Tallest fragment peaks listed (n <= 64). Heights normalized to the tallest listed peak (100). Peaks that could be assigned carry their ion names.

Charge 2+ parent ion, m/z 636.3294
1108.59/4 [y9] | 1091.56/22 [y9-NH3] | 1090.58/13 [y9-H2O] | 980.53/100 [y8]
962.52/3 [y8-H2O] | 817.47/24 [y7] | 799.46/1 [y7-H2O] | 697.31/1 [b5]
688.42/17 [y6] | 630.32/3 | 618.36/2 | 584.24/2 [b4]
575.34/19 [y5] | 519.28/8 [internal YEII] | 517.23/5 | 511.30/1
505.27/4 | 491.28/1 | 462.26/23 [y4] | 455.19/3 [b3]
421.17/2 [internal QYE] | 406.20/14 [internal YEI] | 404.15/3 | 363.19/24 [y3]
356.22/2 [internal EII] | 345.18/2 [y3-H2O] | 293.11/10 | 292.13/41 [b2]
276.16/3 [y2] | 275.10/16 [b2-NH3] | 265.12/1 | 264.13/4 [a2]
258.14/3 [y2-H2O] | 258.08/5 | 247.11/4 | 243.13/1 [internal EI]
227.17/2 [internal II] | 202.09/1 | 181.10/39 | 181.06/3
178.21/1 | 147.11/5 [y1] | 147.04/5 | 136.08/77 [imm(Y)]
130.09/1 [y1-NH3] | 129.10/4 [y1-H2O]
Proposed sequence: YQYEIIVSEK
Estimated confidence: secure, 99%
Modified residues: none | Calculated mass: 1270.6445 Da | Mass error: -0.2 ppm | Share of listed intensity explained: 83% | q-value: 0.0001 | Stretches of unproven order: none

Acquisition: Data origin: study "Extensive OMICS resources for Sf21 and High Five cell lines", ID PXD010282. Species in the dataset: Spodoptera frugiperda and Trichoplusia ni. Sample details: strain: High Five; material: cells; extract: tryptic peptides, high pH reversed-phase prefractionated; method: MaxQuant Andromeda peak list, HCD FTMS. Enzymatic digestion was performed using trypsin. Processing: isotope clusters collapsed and converted to charge 1; other peaks left as measured.